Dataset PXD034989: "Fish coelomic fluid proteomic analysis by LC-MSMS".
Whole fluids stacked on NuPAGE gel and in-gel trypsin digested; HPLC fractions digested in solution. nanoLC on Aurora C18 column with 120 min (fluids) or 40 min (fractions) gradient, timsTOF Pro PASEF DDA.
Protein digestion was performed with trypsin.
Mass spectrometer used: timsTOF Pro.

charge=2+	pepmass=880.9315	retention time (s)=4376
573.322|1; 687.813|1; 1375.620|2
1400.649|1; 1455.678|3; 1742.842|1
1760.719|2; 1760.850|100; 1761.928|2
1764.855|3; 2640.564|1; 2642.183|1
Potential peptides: {"QMAQLREREEEVDK": 0.60}
Observed mass: 1759.848 Da
Peak annotations: 1400.649 -> b(11); 1760.850 -> p